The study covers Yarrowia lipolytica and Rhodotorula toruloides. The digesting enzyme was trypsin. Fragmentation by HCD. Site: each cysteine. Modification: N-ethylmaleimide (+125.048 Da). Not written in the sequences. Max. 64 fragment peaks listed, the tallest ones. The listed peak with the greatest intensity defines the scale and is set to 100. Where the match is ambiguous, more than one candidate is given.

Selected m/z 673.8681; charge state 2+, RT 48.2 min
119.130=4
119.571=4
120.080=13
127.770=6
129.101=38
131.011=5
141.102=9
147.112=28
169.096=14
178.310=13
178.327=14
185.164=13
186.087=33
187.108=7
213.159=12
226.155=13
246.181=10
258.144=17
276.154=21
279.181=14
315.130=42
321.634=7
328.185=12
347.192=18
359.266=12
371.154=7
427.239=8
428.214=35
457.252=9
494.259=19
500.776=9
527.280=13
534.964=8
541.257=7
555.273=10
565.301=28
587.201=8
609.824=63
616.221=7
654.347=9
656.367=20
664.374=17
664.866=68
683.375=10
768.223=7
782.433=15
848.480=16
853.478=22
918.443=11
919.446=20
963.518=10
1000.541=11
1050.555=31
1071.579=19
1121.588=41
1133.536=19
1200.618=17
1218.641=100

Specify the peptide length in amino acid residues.
Number of residues: 13.

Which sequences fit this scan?
KPASDALVAFAEK (prob. 0.99)

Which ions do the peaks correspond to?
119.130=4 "none"
119.571=4 "none"
120.080=13 "imm. F"
127.770=6 "none"
129.101=38 "y_1-H2O"
131.011=5 "none"
141.102=9 "internal-PA-CO"
147.112=28 "y_1"
169.096=14 "internal-PA"
178.310=13 "none"
178.327=14 "none"
185.164=13 "internal-LV-CO"
186.087=33 "none"
187.108=7 "none"
213.159=12 "internal-LV"
226.155=13 "b_2"
246.181=10 "none"
258.144=17 "y_2-H2O"
276.154=21 "y_2"
279.181=14 "b_3-H2O"
315.130=42 "none"
321.634=7 "none"
328.185=12 "none"
347.192=18 "y_3"
359.266=12 "none"
371.154=7 "internal-PASD"
427.239=8 "b_9^2+"
428.214=35 "none"
457.252=9 "none"
494.259=19 "y_4"
500.776=9 "b_10^2+"
527.280=13 "b_11-H2O^2+"
534.964=8 "none"
541.257=7 "none"
555.273=10 "internal-PASDAL"
565.301=28 "y_5"
587.201=8 "none"
609.824=63 "y_12^2+"
616.221=7 "none"
654.347=9 "none"
656.367=20 "none"
664.374=17 "y_6"
664.866=68 "prec-H2O^2+"
683.375=10 "b_7"
768.223=7 "none"
782.433=15 "b_8"
848.480=16 "y_8"
853.478=22 "b_9"
918.443=11 "none"
919.446=20 "none"
963.518=10 "y_9"
1000.541=11 "b_10"
1050.555=31 "y_10"
1071.579=19 "b_11"
1121.588=41 "y_11"
1133.536=19 "none"
1200.618=17 "b_12"
1218.641=100 "y_12"

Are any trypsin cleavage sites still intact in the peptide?
No missed cleavages.

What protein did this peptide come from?
Microtubule associated protein (AAT19DRAFT_15659, A0A2T0A7T6, Rhodotorula toruloides), residues 1146 to 1158 (shared; other genes: 3).

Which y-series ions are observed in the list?
y1, y2, y3, y4, y5, y6, y8, y9, y10, y11 and y12.